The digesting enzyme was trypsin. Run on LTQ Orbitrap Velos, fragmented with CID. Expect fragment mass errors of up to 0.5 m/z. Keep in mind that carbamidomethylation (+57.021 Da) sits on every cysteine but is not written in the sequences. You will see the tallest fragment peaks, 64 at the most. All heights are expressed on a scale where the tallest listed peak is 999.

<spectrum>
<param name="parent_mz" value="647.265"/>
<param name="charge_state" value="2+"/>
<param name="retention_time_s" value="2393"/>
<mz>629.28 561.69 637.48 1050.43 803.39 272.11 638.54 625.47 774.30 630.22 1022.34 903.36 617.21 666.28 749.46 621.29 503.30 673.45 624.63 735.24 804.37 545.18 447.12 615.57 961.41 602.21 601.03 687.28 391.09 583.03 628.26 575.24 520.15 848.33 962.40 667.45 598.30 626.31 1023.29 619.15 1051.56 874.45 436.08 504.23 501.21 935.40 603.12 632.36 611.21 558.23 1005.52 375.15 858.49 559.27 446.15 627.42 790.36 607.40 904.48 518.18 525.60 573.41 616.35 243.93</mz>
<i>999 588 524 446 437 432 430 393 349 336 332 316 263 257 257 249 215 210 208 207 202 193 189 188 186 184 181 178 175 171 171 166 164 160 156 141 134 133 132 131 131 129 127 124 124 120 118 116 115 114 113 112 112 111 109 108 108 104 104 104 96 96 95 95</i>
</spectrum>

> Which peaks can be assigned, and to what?
y2 +PR = 272.11, y4 +ND = 501.21, y5 +E = 630.22, y6 +G = 687.28, y7 +S = 774.30, y8 +E = 903.36, y9 +F = 1050.43, b2 +NE = 243.93, b3 +F = 391.09, b4 +E = 520.15, b9 = 1022.34, y8 isotope = 904.48, b9 isotope = 1023.29, y9 isotope = 1051.56

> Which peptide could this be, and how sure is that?
#1 NEFESGENDPR - 90%

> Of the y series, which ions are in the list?
y2, y4, y5, y6, y7, y8 and y9.

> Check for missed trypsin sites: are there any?
Zero missed sites.